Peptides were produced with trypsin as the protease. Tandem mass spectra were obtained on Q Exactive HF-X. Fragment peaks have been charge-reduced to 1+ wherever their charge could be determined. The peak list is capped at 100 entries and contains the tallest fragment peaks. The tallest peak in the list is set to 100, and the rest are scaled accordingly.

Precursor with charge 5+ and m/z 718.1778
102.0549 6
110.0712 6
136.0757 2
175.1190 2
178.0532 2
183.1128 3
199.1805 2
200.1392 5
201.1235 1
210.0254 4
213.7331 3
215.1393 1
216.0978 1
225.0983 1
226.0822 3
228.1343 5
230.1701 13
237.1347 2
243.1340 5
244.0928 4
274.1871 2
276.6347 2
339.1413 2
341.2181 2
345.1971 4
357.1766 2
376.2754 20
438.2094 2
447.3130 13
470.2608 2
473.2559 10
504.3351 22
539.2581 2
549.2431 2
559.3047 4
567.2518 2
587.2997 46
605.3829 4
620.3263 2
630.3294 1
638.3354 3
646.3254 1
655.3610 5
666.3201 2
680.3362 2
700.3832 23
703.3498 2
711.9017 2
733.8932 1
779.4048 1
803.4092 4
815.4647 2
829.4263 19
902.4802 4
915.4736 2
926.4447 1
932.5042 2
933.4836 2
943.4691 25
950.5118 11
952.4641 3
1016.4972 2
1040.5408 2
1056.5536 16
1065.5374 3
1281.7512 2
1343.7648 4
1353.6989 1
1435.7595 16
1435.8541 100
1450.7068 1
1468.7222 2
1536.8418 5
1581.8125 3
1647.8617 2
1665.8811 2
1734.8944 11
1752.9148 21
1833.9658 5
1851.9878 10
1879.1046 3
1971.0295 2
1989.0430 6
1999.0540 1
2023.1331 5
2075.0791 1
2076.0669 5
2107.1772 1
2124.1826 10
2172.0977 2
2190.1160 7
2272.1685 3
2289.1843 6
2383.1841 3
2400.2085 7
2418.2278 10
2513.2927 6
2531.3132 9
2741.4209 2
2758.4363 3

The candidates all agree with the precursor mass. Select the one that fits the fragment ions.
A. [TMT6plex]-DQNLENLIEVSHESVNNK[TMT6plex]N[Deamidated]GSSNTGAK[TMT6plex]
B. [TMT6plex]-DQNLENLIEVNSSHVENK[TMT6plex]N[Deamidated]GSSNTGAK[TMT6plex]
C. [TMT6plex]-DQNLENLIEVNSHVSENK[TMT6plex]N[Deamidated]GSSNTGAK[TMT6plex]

[TMT6plex]-DQNLENLIEVNSHVSENK[TMT6plex]N[Deamidated]GSSNTGAK[TMT6plex], labeled C. Tally of matched b and y ions: 20 for A, 23 for B and 25 for C.

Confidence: 0.99
Matched peaks:
imm E	102.0549
imm H	110.0712
int NL-28	200.1392
int LE-28	215.1393
int NT	216.0978
int SH	225.0983
int EN-18	226.0822
int NL	228.1343
intact tag	230.1701
int HV	237.1347
int LE	243.1340
int EN	244.0928
int NSH	339.1413
int NLI	341.2181
b1	345.1971
int NLE	357.1766
y1	376.2754
int VNSH	438.2094
y2	447.3130
int LENL	470.2608
b2	473.2559
y3	504.3351
a3	559.3047
b3	587.2997
y4	605.3829
b4	700.3832
y10^2	711.9017
b5	829.4263
a6	915.4736
b6-17	926.4447
y8-18	932.5042
y8-17	933.4836
b6	943.4691
y8	950.5118
b7	1056.5536
y9	1065.5374
y11	1536.8418
y12-18	1647.8617
y12	1665.8811
y13-18	1734.8944
y13	1752.9148
y14-18	1833.9658
y14	1851.9878
y15-18	1971.0295
y15	1989.0430
y16	2076.0669
y17-18	2172.0977
y17	2190.1160
y18-17	2272.1685
y18	2289.1843
y19-18	2400.2085
y19	2418.2278
y20-18	2513.2927
y20	2531.3132
y22-17	2741.4209
y22	2758.4363